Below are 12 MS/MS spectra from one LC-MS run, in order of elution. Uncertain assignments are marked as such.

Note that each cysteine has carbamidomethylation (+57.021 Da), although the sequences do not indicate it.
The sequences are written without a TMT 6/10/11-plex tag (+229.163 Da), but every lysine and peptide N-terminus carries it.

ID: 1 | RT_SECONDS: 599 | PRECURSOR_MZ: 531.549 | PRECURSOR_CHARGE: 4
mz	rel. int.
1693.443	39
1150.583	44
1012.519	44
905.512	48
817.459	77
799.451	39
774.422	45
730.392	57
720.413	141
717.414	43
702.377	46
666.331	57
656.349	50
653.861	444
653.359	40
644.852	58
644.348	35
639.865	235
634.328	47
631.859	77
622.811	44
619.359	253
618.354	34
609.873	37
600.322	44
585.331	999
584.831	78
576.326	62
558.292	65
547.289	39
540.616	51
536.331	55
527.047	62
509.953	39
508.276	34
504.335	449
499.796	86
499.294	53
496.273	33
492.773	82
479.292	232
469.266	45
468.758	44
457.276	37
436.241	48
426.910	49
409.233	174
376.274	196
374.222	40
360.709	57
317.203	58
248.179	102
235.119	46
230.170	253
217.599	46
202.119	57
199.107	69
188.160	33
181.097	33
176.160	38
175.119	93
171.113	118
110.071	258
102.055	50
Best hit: SGPEKPDHPTN(deam)QK 99%
Chemical formula: C84[13C]12H154N21[15N]3O29; Calculated monoisotopic mass: 2122.1627 Da; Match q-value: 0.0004; Protein: Spliceosome associated factor 3, U4/U6 recycling protein (SART3, A0A8V0ZQW6); Measured neutral mass: 2122.167 Da
Peak labels:
| m/z | ion |
|---|---|
| 376.274 | y1+ |
| 504.335 | y2+ |
| 619.359 | y3+ |
| 720.413 | y4+ |
| 360.709 | y4++ |
| 817.459 | y5+ |
| 409.233 | y5++ |
| 317.203 | b1+ |
| 374.222 | b2+ |
| 600.322 | b4+ |
| 479.292 | b5++ |
| 585.331 | b7++ |
| 653.861 | b8++ |
| 436.241 | b8+++ |
| 702.377 | b9++ |
| 540.616 | b11+++ |
| 799.451 | y5-H2O+ |
| 468.758 | y6-H2O++ |
| 576.326 | b7-H2O++ |
| 644.852 | b8-H2O++ |
| 527.047 | precursor-H2O++++ |
| 171.113 | PT-CO internal |
| 181.097 | PT-H2O internal |
| 199.107 | PT internal |
| 235.119 | HP internal |
| 102.055 | imm(E) |
| 110.071 | imm(H) |
| 230.170 | cleaved tag |

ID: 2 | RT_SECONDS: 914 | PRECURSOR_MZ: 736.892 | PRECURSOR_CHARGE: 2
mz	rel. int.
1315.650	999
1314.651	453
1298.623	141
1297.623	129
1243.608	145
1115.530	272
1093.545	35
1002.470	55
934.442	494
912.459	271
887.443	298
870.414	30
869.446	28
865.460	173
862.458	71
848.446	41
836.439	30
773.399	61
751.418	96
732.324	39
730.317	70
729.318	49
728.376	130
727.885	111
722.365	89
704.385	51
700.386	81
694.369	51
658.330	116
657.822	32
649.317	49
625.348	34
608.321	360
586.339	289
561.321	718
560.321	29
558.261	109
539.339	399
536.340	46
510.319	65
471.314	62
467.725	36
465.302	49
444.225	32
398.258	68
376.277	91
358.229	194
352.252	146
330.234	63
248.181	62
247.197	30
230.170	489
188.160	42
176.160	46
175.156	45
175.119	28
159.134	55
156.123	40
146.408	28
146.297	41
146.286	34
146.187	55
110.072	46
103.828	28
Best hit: QIDNPDYK plus a sodium ion in place of a proton (+21.982 Da), site not determined 90%
Measured neutral mass: 1471.769 Da
Peak labels:
| m/z | ion |
|---|---|
| 376.277 | y1+ |
| 539.339 | y2+ |
| 773.399 | y4+ |
| 887.443 | y5+ |
| 444.225 | y5++ |
| 1002.470 | y6+ |
| 358.229 | b1+ |
| 471.314 | b2+ |
| 586.339 | b3+ |
| 700.386 | b4+ |
| 934.442 | b6+ |
| 870.414 | y5-NH3+ |
| 330.234 | a1+ |
| 727.885 | precursor-H2O++ |
| 728.376 | precursor-NH3++ |
| 230.170 | cleaved tag |

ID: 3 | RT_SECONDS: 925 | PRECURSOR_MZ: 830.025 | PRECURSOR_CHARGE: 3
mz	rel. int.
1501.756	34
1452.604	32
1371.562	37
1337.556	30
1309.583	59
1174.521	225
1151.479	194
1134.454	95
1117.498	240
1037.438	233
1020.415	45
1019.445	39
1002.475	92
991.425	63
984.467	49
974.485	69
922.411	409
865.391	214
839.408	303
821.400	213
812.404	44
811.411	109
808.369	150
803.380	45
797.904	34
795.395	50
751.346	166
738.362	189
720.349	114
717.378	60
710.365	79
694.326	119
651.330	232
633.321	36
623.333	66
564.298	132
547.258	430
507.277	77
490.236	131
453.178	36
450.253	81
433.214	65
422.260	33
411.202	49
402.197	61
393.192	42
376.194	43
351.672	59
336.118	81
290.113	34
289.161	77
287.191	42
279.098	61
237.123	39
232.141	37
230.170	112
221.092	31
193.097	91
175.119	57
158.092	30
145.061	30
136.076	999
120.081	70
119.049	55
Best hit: GYGGSSTYDGYNN(deam)GGGGFGGGSGGR 99%
Chemical formula: C101[13C]4H147N30[15N]O40; Calculated monoisotopic mass: 2487.0526 Da; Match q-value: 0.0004; Measured neutral mass: 2487.053 Da
Peak labels:
| m/z | ion |
|---|---|
| 175.119 | y1+ |
| 232.141 | y2+ |
| 289.161 | y3+ |
| 376.194 | y4+ |
| 433.214 | y5+ |
| 490.236 | y6+ |
| 547.258 | y7+ |
| 694.326 | y8+ |
| 751.346 | y9+ |
| 808.369 | y10+ |
| 865.391 | y11+ |
| 922.411 | y12+ |
| 1037.438 | y13+ |
| 1151.479 | y14+ |
| 1371.562 | y16+ |
| 287.191 | b1+ |
| 450.253 | b2+ |
| 507.277 | b3+ |
| 564.298 | b4+ |
| 651.330 | b5+ |
| 738.362 | b6+ |
| 839.408 | b7+ |
| 1002.475 | b8+ |
| 1117.498 | b9+ |
| 1174.521 | b10+ |
| 158.092 | y1-NH3+ |
| 1020.415 | y13-NH3+ |
| 1134.454 | y14-NH3+ |
| 633.321 | b5-H2O+ |
| 720.349 | b6-H2O+ |
| 821.400 | b7-H2O+ |
| 984.467 | b8-H2O+ |
| 422.260 | a2+ |
| 623.333 | a5+ |
| 710.365 | a6+ |
| 811.411 | a7+ |
| 145.061 | GS internal |
| 193.097 | YG-CO internal |
| 221.092 | YG internal |
| 279.098 | YD internal |
| 336.118 | YDG internal |
| 120.081 | imm(F) |
| 136.076 | imm(Y) |
| 230.170 | cleaved tag |

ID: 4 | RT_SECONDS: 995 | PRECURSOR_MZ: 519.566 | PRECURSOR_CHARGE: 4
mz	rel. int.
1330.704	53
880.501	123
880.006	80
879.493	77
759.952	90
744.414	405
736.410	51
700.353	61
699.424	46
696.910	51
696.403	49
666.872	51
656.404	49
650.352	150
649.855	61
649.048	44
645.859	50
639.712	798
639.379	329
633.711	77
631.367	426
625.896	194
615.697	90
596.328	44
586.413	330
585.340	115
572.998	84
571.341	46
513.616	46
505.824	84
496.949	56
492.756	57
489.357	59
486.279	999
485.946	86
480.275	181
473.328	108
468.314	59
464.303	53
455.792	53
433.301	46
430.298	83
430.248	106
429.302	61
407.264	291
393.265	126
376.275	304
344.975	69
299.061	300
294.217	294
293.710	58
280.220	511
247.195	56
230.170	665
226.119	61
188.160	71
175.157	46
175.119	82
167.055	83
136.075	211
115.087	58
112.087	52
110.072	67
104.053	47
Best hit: KPEPQMYRPIK via the M+1 peak 99%
Chemical formula: C87[13C]12H163N20[15N]3O22S; Calculated monoisotopic mass: 2073.2377 Da; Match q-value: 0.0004; Protein: Exosome complex component 10 (EXOSC10, A0A8V0ZSG2); Measured neutral mass: 2074.235 Da (M+1 peak)
Peak labels:
| m/z | ion |
|---|---|
| 376.275 | y1+ |
| 489.357 | y2+ |
| 586.413 | y3+ |
| 293.710 | y3++ |
| 631.367 | y8++ |
| 744.414 | y10++ |
| 294.217 | b1++ |
| 407.264 | b3++ |
| 455.792 | b4++ |
| 585.340 | b6++ |
| 666.872 | b7++ |
| 496.949 | b8+++ |
| 736.410 | b8-NH3++ |
| 104.053 | imm(M) |
| 112.087 | imm(R-NH3) |
| 136.075 | imm(Y) |
| 230.170 | cleaved tag |

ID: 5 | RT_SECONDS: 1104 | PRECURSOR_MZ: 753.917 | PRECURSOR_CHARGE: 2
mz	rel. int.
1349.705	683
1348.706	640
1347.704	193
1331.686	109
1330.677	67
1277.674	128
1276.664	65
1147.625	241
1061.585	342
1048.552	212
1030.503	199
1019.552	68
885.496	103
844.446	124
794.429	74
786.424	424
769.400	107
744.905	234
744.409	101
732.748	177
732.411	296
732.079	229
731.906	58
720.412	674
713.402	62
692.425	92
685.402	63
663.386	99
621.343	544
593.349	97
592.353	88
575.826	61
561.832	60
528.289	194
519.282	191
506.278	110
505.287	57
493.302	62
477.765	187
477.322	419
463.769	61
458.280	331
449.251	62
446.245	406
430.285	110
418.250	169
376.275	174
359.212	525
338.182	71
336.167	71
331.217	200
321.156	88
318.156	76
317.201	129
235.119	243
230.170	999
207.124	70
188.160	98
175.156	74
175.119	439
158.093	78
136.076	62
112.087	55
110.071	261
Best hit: EVYVPHTIYR via the M+1 peak 90%
Chemical formula: C68[13C]4H109N16[15N]O18; Calculated monoisotopic mass: 1504.8241 Da; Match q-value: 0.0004; Protein: Dedicator of cytokinesis 8 (DOCK8, A0A8V0Y442); Measured neutral mass: 1505.819 Da (M+1 peak)
Peak labels:
| m/z | ion |
|---|---|
| 175.119 | y1+ |
| 338.182 | y2+ |
| 786.424 | y6+ |
| 885.496 | y7+ |
| 1048.552 | y8+ |
| 1147.625 | y9+ |
| 359.212 | b1+ |
| 458.280 | b2+ |
| 621.343 | b3+ |
| 720.412 | b4+ |
| 477.765 | b6++ |
| 528.289 | b7++ |
| 158.093 | y1-NH3+ |
| 321.156 | y2-NH3+ |
| 769.400 | y6-NH3+ |
| 519.282 | b7-H2O++ |
| 575.826 | b8-H2O++ |
| 331.217 | a1+ |
| 430.285 | a2+ |
| 593.349 | a3+ |
| 744.409 | precursor-H2O++ |
| 744.905 | precursor-NH3++ |
| 207.124 | PH-CO internal |
| 235.119 | PH internal |
| 318.156 | PHT-H2O internal |
| 336.167 | PHT internal |
| 449.251 | PHTI internal |
| 110.071 | imm(H) |
| 112.087 | imm(R-NH3) |
| 136.076 | imm(Y) |
| 230.170 | cleaved tag |

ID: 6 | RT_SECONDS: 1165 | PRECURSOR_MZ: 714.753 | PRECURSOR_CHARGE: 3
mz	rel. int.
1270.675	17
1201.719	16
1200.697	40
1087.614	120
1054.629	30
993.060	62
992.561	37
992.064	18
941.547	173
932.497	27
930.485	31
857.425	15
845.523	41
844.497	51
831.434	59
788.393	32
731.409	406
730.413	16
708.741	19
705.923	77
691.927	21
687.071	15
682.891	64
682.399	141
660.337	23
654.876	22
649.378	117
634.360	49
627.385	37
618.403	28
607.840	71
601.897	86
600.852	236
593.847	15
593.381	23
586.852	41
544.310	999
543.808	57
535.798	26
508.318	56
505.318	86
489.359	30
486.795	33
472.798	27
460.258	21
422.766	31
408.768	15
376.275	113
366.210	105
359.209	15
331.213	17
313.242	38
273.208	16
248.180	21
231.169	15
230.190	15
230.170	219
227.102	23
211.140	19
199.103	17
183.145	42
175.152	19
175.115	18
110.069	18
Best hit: EKQQDIPLPEEK via the M+1 peak 99%
Chemical formula: C87[13C]12H164N19[15N]3O29; Calculated monoisotopic mass: 2140.2348 Da; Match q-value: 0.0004; Protein: Plakophilin-2 (PKP2, A0A8V0Y9L5); Measured neutral mass: 2141.237 Da (M+1 peak)
Peak labels:
| m/z | ion |
|---|---|
| 376.275 | y1+ |
| 505.318 | y2+ |
| 634.360 | y3+ |
| 731.409 | y4+ |
| 366.210 | y4++ |
| 844.497 | y5+ |
| 941.547 | y6+ |
| 1054.629 | y7+ |
| 359.209 | b1+ |
| 422.766 | b3++ |
| 486.795 | b4++ |
| 1087.614 | b5+ |
| 544.310 | b5++ |
| 1200.697 | b6+ |
| 600.852 | b6++ |
| 649.378 | b7++ |
| 705.923 | b8++ |
| 535.798 | b5-NH3++ |
| 708.741 | precursor-NH3+++ |
| 227.102 | PE internal |
| 230.170 | cleaved tag |

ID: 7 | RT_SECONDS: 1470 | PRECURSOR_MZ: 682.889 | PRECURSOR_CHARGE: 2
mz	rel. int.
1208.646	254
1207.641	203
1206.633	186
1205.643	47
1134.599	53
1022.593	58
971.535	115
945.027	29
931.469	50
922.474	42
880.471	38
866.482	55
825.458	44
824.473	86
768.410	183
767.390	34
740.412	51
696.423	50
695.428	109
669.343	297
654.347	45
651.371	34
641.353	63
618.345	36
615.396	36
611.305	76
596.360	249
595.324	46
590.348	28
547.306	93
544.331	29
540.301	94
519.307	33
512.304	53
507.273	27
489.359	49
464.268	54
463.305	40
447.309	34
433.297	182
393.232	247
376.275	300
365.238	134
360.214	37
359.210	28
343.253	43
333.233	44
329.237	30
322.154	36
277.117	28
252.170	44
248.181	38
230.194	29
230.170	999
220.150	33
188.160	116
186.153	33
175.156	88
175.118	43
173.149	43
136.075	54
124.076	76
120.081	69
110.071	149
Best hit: YFEVYGK via the M+1 peak 99%
Chemical formula: C61[13C]8H100N10[15N]2O16; Calculated monoisotopic mass: 1362.7589 Da; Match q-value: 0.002; Protein: heparosan-N-sulfate-glucuronate 5-epimerase (GLCE, A0A8V0Z2Q6); Measured neutral mass: 1363.763 Da (M+1 peak)
Peak labels:
| m/z | ion |
|---|---|
| 376.275 | y1+ |
| 433.297 | y2+ |
| 596.360 | y3+ |
| 695.428 | y4+ |
| 824.473 | y5+ |
| 971.535 | y6+ |
| 393.232 | b1+ |
| 540.301 | b2+ |
| 669.343 | b3+ |
| 768.410 | b4+ |
| 931.469 | b5+ |
| 365.238 | a1+ |
| 512.304 | a2+ |
| 641.353 | a3+ |
| 740.412 | a4+ |
| 120.081 | imm(F) |
| 136.075 | imm(Y) |
| 230.170 | cleaved tag |

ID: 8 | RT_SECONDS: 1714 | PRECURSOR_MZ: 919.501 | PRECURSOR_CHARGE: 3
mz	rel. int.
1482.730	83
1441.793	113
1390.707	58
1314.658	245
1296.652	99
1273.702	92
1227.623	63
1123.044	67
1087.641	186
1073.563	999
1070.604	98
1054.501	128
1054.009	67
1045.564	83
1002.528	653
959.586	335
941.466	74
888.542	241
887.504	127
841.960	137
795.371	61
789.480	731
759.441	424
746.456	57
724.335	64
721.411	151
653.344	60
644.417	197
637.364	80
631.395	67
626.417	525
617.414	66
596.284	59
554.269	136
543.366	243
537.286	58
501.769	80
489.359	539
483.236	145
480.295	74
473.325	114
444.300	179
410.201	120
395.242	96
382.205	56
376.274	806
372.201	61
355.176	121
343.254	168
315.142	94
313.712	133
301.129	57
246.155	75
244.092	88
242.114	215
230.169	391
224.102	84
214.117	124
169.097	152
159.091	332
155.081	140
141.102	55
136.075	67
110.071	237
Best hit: LTVTDQDAPGSPAWQAVYHIK via the M+1 peak 99%
Chemical formula: C120[13C]8H197N29[15N]2O36; Calculated monoisotopic mass: 2754.4747 Da; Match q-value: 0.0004; Protein: Cadherin-1 (CDH1, P08641); Measured neutral mass: 2755.481 Da (M+1 peak)
Peak labels:
| m/z | ion |
|---|---|
| 376.274 | y1+ |
| 489.359 | y2+ |
| 626.417 | y3+ |
| 313.712 | y3++ |
| 789.480 | y4+ |
| 395.242 | y4++ |
| 888.542 | y5+ |
| 959.586 | y6+ |
| 480.295 | y6++ |
| 1087.641 | y7+ |
| 637.364 | y8++ |
| 1441.793 | y10+ |
| 721.411 | y10++ |
| 841.960 | y13++ |
| 343.254 | b1+ |
| 444.300 | b2+ |
| 543.366 | b3+ |
| 644.417 | b4+ |
| 759.441 | b5+ |
| 887.504 | b6+ |
| 1002.528 | b7+ |
| 1073.563 | b8+ |
| 1227.623 | b10+ |
| 1314.658 | b11+ |
| 1070.604 | y7-NH3+ |
| 1296.652 | b11-H2O+ |
| 1045.564 | a8+ |
| 141.102 | AP-CO internal |
| 155.081 | PG internal |
| 169.097 | AP internal |
| 224.102 | PGS-H2O internal |
| 242.114 | PGS internal |
| 244.092 | DQ internal |
| 301.129 | YH internal |
| 315.142 | WQ internal |
| 355.176 | PAW internal |
| 410.201 | PGSPA internal |
| 483.236 | PAWQ internal |
| 554.269 | PAWQA internal |
| 596.284 | PGSPAW internal |
| 110.071 | imm(H) |
| 136.075 | imm(Y) |
| 159.091 | imm(W) |
| 230.169 | cleaved tag |

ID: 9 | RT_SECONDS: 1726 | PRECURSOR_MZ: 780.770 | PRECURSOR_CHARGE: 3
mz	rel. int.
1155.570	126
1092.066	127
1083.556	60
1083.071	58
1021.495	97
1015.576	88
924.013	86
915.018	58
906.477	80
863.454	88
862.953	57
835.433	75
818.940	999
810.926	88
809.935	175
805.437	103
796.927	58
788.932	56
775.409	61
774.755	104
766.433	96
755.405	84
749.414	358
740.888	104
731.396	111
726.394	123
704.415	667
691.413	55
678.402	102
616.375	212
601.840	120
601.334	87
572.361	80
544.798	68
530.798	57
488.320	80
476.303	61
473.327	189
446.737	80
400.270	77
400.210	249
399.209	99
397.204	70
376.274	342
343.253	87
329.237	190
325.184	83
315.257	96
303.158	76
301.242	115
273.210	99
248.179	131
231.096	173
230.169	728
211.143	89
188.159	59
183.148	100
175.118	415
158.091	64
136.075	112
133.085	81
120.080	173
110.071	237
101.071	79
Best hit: VFLDPNKLSDDGTVALR + a sodium ion in place of a proton (+21.982 Da) (site open) 40%
Measured neutral mass: 2339.288 Da
Peak labels:
| m/z | ion |
|---|---|
| 175.118 | y1+ |
| 616.375 | y6+ |
| 731.396 | y7+ |
| 329.237 | b1+ |
| 476.303 | b2+ |
| 726.394 | b4+ |
| 704.415 | b8++ |
| 805.437 | b10++ |
| 862.953 | b11++ |
| 158.091 | y1-NH3+ |
| 796.927 | b10-NH3++ |
| 301.242 | a1+ |
| 774.755 | precursor-H2O+++ |
| 120.080 | imm(F) |
| 230.169 | cleaved tag |
| 863.454 | b11++ isotope |

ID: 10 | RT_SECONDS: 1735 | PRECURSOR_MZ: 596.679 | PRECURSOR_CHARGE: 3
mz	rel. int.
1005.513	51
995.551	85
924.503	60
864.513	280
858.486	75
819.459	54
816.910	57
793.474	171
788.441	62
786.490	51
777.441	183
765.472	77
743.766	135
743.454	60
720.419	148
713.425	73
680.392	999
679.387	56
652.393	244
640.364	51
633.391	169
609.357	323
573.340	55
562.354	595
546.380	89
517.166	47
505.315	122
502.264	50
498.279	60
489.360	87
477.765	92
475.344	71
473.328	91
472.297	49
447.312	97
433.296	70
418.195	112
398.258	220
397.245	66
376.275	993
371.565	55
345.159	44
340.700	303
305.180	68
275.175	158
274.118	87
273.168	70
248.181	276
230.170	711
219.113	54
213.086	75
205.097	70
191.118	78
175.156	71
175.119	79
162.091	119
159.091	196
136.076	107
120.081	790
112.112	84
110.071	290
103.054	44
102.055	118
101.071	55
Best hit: PAPNAIAFGSAWK 99%
Chemical formula: C79[13C]8H132N18[15N]2O20; Calculated monoisotopic mass: 1787.0136 Da; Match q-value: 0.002; Protein: VWFD domain-containing protein (LOC429249, A0A8V0X6K1); Measured neutral mass: 1787.015 Da
Peak labels:
| m/z | ion |
|---|---|
| 376.275 | y1+ |
| 562.354 | y2+ |
| 633.391 | y3+ |
| 720.419 | y4+ |
| 777.441 | y5+ |
| 995.551 | y7+ |
| 498.279 | y7++ |
| 398.258 | b2+ |
| 609.357 | b4+ |
| 680.392 | b5+ |
| 793.474 | b6+ |
| 864.513 | b7+ |
| 273.168 | y2-NH3++ |
| 652.393 | a5+ |
| 191.118 | AF-CO internal |
| 205.097 | FG internal |
| 219.113 | AF internal |
| 120.081 | imm(F) |
| 159.091 | imm(W) |
| 230.170 | cleaved tag |

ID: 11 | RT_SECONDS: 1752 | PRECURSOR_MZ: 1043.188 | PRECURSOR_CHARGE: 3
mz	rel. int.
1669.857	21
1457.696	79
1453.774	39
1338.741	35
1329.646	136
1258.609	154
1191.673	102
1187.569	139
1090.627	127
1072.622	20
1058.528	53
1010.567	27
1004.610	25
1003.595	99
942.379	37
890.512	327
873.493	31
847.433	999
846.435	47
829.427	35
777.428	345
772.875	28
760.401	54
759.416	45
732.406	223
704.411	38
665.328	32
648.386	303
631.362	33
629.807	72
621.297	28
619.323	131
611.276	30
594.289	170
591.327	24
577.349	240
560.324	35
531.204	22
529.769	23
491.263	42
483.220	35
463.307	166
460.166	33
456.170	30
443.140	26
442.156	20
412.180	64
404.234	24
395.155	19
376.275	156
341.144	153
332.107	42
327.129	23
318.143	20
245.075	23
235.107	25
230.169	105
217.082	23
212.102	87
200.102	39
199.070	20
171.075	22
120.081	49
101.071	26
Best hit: SSSQLDPNEAAQSEDFTSLLEANSK via the M+1 peak 99%
Chemical formula: C126[13C]8H214N32[15N]2O51; Calculated monoisotopic mass: 3125.5406 Da; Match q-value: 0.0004; Protein: Wings apart-like protein homolog (WAPL, A0A8V0Y6K3); Measured neutral mass: 3126.542 Da (M+1 peak)
Peak labels:
| m/z | ion |
|---|---|
| 376.275 | y1+ |
| 463.307 | y2+ |
| 577.349 | y3+ |
| 648.386 | y4+ |
| 777.428 | y5+ |
| 890.512 | y6+ |
| 1003.595 | y7+ |
| 1090.627 | y8+ |
| 1191.673 | y9+ |
| 1338.741 | y10+ |
| 1453.774 | y11+ |
| 1669.857 | y13+ |
| 404.234 | b2+ |
| 491.263 | b3+ |
| 619.323 | b4+ |
| 732.406 | b5+ |
| 847.433 | b6+ |
| 1058.528 | b8+ |
| 1187.569 | b9+ |
| 1258.609 | b10+ |
| 1329.646 | b11+ |
| 1457.696 | b12+ |
| 560.324 | y3-NH3+ |
| 631.362 | y4-NH3+ |
| 759.416 | y5-H2O+ |
| 760.401 | y5-NH3+ |
| 873.493 | y6-NH3+ |
| 1072.622 | y8-H2O+ |
| 829.427 | b6-H2O+ |
| 591.327 | a4+ |
| 704.411 | a5+ |
| 199.070 | SE-H2O internal |
| 200.102 | AQ internal |
| 212.102 | PN internal |
| 217.082 | SE internal |
| 245.075 | ED internal |
| 327.129 | DPN internal |
| 332.107 | SED internal |
| 341.144 | PNE internal |
| 412.180 | PNEA internal |
| 456.170 | DPNE internal |
| 460.166 | QSED internal |
| 483.220 | PNEAA internal |
| 611.276 | PNEAAQ internal |
| 101.071 | imm(Q) |
| 120.081 | imm(F) |
| 230.169 | cleaved tag |

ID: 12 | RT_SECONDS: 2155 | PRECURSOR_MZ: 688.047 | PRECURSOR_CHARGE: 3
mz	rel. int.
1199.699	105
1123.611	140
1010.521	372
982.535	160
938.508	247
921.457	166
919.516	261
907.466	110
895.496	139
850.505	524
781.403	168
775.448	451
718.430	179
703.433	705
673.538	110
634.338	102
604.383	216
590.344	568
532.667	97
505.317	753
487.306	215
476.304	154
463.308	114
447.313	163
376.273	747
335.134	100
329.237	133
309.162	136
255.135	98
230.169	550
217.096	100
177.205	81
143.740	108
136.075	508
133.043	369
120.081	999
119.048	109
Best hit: VFNIFCLYGNVEK via the M+1 peak 99%
Chemical formula: C91[13C]8H151N19[15N]2O24S; Calculated monoisotopic mass: 2060.1171 Da; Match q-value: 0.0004; Protein: Heterogeneous nuclear ribonucleoprotein L (LOC101749377, A0A8V0Y526); Measured neutral mass: 2061.119 Da (M+1 peak)
Peak labels:
| m/z | ion |
|---|---|
| 376.273 | y1+ |
| 505.317 | y2+ |
| 604.383 | y3+ |
| 718.430 | y4+ |
| 775.448 | y5+ |
| 938.508 | y6+ |
| 329.237 | b1+ |
| 476.304 | b2+ |
| 590.344 | b3+ |
| 703.433 | b4+ |
| 850.505 | b5+ |
| 1010.521 | b6+ |
| 1123.611 | b7+ |
| 487.306 | y2-H2O+ |
| 982.535 | a6+ |
| 335.134 | YGN internal |
| 120.081 | imm(F) |
| 133.043 | imm(C(cam)) |
| 136.075 | imm(Y) |
| 230.169 | cleaved tag |

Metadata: Sample species: Gallus gallus. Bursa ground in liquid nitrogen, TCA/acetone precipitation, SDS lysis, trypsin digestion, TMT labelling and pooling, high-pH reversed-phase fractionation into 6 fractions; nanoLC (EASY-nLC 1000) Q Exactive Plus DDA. Sample details: strain: specific-pathogen-free chicken; material: bursa of Fabricius; fraction: 5. Cleavage enzyme: trypsin. MS2 spectra: HCD, acquired on Q Exactive Plus.